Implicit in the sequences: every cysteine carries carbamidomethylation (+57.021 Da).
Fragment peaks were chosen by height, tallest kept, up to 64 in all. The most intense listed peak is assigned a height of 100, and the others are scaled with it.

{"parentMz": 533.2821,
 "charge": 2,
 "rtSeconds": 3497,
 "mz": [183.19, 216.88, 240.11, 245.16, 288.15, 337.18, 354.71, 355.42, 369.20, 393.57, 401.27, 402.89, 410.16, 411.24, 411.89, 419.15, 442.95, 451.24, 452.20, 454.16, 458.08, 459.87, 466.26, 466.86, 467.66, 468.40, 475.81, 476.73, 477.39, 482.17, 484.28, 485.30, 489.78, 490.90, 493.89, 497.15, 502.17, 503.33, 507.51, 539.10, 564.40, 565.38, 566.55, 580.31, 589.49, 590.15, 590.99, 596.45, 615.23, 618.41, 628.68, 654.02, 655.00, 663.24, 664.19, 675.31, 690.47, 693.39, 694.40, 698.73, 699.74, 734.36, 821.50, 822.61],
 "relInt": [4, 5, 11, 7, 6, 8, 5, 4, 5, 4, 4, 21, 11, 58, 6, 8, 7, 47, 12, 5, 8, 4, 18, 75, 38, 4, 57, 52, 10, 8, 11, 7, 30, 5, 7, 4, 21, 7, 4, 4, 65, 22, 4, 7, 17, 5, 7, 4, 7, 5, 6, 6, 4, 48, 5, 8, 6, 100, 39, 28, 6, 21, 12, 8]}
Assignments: y2 +RI (288.15) | y3 +Y (451.24) | y4 +I (564.40) | y5 +E (693.39) | y6 +K (821.50) | y6++ (411.24) | y7++ +E (475.81) | b2 +DE (245.16) | b4 +KE (502.17) | b5 +I (615.23) | y5-H2O (675.31) | b4-H2O (484.28) | y3 isotope (452.20) | b4 isotope (503.33) | y4 isotope (565.38) | y5 isotope (694.40) | y6 isotope (822.61)
Peptide: DEKEIYRI, 0.99
Modified residues: none | Molecular formula: C47H76N12O16 | Monoisotopic mass: 1064.5502 Da | Backbone bonds with an ion: 6 of 7 | Protein: Glucose-6-phosphate 1-dehydrogenase (zwf1, O00091) | Residues: 176-183 | Species: Schizosaccharomyces pombe | Stretches of unproven order: R7-I8

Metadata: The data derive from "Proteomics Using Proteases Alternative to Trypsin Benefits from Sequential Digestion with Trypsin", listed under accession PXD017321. Derived from Schizosaccharomyces pombe OY26. Experimental condition: strain: oy26; material: whole cell lysate; extract: in-gel digest with AspN. The protease used was Asp-N. Fragmentation: CID; instrument: LTQ Orbitrap Elite. Fragment m/z values are accurate only to about 0.5.